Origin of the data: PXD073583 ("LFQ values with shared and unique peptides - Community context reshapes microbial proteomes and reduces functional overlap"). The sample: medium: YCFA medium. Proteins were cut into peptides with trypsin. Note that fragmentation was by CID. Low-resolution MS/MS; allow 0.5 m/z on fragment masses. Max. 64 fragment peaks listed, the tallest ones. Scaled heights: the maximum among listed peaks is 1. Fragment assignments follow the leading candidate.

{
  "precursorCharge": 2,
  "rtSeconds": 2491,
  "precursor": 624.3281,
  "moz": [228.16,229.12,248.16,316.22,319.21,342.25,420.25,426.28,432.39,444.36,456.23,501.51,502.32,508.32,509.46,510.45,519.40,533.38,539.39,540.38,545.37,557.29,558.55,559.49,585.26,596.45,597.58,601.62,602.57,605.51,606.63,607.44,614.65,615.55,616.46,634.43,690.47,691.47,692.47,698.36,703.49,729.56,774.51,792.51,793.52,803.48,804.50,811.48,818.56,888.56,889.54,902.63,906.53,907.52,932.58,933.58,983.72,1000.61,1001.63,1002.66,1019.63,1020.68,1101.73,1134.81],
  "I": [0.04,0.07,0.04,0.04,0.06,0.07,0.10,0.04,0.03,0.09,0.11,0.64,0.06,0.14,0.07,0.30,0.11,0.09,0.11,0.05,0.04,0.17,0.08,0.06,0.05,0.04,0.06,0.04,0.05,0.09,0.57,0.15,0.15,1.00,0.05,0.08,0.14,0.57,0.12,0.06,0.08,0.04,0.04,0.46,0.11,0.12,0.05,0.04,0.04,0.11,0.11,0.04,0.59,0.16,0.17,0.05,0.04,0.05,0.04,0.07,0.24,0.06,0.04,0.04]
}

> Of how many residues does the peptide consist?
Length: 12 residues.

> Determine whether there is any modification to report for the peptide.
No, nothing to report.

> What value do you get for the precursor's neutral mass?
The m/z less the proton mass (1.00728), all multiplied by 2, is 1246.642 Da.

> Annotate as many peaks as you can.
m/z 248.16: y2
m/z 319.21: y3
m/z 432.39: y4
m/z 519.40: y5
m/z 634.43: y6
m/z 691.47: y7
m/z 792.51: y8
m/z 906.53: y9
m/z 1019.63: y10
m/z 510.45: y10++
m/z 229.12: b2
m/z 342.25: b3
m/z 456.23: b4
m/z 557.29: b5
m/z 729.56: b7
m/z 1000.61: b10
m/z 1101.73: b11
m/z 774.51: y8-H2O
m/z 888.56: y9-H2O
m/z 1002.66: y10-NH3
m/z 539.39: b5-H2O
m/z 596.45: b6-H2O
m/z 615.55: p-H2O++
m/z 692.47: y7 isotope
m/z 793.52: y8 isotope
m/z 907.52: y9 isotope
m/z 1020.68: y10 isotope

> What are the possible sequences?
LDINTGDSLATK
Conf.: near certain
Close rivals: nothing close

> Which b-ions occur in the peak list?
b2, b3, b4, b5, b7, b10 and b11.

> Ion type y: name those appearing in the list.
y2, y3, y4, y5, y6, y7, y8, y9 and y10.

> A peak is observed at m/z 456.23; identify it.
The signal at m/z 456.23 is annotated b4: the first 4 residues (LDIN), charge 1+.